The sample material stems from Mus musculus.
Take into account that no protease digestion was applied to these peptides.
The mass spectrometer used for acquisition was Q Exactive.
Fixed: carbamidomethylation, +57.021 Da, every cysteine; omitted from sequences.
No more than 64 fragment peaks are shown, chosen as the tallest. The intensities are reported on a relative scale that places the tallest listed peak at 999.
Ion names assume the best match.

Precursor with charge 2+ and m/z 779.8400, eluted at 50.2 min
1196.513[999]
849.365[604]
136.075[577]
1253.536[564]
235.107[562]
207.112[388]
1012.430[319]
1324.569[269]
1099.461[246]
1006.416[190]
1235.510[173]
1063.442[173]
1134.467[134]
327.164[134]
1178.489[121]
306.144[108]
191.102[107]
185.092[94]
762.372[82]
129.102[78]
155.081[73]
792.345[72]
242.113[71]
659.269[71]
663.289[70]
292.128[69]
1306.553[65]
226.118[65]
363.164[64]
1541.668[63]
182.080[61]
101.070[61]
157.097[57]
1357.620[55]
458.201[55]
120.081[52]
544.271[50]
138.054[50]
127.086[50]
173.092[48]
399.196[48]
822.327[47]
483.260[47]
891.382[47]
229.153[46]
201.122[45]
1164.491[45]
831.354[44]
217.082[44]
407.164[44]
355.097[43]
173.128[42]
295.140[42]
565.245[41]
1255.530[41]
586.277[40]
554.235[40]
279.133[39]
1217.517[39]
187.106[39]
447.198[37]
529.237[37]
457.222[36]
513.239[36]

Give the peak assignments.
[(849.365, "y9+"), (136.075, "imm. Y"), (235.107, "b2+"), (207.112, "a2+"), (1012.430, "y10+"), (1324.569, "y14+"), (1099.461, "y11+"), (306.144, "b3+"), (191.102, "y2+"), (185.092, "internal-PS"), (155.081, "internal-GP"), (792.345, "y8+"), (242.113, "internal-GPS"), (1306.553, "y14-H2O+"), (226.118, "internal-AGP"), (363.164, "b4+"), (157.097, "internal-PS-CO"), (127.086, "internal-GP-CO"), (173.092, "y2-H2O+"), (831.354, "y9-H2O+"), (217.082, "internal-SE"), (529.237, "b6-H2O+")]

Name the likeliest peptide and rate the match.
YAAGPSYGGRSEGDTA (very high)

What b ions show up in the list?
b2, b3 and b4.

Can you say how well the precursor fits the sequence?
The calculated m/z equals 779.8421; accordingly, the error equals -2.6 ppm.